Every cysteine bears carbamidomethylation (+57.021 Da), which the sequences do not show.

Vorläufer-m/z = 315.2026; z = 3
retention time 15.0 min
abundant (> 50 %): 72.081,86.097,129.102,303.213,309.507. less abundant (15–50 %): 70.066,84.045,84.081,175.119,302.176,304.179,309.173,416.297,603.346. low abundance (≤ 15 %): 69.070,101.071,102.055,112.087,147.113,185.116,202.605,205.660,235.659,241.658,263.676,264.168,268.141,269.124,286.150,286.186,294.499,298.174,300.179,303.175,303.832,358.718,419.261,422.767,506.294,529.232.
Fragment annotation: 147.113 is y1; 419.261 is y4; 506.294 is y5; 603.346 is y6; 302.176 is y6 2+; 358.718 is y7 2+; 422.767 is y8 2+; 129.102 is y1-H2O; 298.174 is internal LPS; 70.066 is imm. P; 72.081 is imm. V; 84.081 is imm. K-NH3; 86.097 is imm. L/I
Sequence: VKLPSGSKK
Certainty: 90%
Mods: none | Elemental formula: C42H78N12O12 | Calculated monoisotopic mass: 942.5862 Da | Backbone bonds with an ion: 6 of 8 | Measured neutral mass: 942.586 Da

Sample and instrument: This one is from Homo sapiens. Transduced HEK-293T cells lysed in 1% NP-40; anti-FLAG or anti-MYC immunoprecipitation, urea wash and 8 M urea elution; LC-MS/MS on Q Exactive, searched as human isoforms database. The enzyme used for digestion was trypsin. MS2 spectra: HCD, acquired on Q Exactive.